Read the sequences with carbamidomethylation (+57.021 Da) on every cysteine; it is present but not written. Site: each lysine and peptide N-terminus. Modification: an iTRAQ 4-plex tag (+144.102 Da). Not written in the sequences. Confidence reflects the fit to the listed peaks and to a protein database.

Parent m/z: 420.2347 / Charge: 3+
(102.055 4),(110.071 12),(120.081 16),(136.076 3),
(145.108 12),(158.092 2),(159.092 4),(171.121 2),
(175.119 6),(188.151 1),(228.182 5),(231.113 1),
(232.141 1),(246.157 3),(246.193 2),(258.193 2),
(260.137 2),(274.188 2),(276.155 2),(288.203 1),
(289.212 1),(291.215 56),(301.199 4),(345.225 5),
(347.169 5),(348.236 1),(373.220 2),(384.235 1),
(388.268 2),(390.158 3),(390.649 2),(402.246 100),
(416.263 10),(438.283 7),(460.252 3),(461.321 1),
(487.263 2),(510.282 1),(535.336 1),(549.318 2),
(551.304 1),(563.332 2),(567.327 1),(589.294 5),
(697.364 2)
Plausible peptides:
1. TVAFEEFK, high
Mods: only the fixed ones; Calculated monoisotopic mass: 1257.6849 Da; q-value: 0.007; Taxon: Mus musculus
Identified fragments:
102.055,imm. E
120.081,imm. F
145.108,intact tag
246.157,b1
274.188,y1-NH3
291.215,y1
345.225,b2
388.268,a3
416.263,b3
438.283,y2
535.336,a4
549.318,y3-H2O
563.332,b4
567.327,y3

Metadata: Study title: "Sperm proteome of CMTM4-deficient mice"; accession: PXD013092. The sample analysed here came from Mus musculus. Digest: trypsin. Tandem mass spectra were obtained on Q Exactive.